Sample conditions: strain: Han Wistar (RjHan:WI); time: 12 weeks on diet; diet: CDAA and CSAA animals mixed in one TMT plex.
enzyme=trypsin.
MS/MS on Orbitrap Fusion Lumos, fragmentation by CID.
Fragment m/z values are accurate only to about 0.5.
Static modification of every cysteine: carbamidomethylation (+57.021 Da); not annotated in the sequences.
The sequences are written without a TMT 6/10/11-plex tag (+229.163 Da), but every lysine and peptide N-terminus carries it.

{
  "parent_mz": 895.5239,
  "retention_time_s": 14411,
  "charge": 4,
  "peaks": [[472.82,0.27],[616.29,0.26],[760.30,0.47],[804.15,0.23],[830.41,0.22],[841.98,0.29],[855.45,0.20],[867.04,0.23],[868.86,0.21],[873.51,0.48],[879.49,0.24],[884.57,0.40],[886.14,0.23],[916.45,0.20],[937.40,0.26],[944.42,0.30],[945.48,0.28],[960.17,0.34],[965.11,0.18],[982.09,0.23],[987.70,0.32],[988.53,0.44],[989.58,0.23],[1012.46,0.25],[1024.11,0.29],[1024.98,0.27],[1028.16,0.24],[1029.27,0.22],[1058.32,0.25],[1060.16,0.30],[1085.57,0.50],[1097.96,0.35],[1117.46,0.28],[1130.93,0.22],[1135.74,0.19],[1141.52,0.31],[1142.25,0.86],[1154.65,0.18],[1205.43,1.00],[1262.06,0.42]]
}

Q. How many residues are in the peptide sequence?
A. A total of 27 residues.

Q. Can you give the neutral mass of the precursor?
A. Neutral mass: 3578.066 Da; formula: (m/z − 1.00728) × 4.

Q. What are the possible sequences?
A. TAVDSGIALLTNFQVTKLFAEAVQKAR - 0.99

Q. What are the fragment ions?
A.
616.29: b4
760.30: b6
830.41: y5
855.45: b7-H2O
873.51: b7
879.49: y19 3+
916.45: a8
944.42: b8
960.17: y13 2+
988.53: y23 3+
1012.46: y7-H2O
1024.11: y14 2+
1060.16: y25 3+
1097.96: y15 2+
1135.74: b26 3+
1154.65: y16 2+
1205.43: y17 2+
1262.06: y18 2+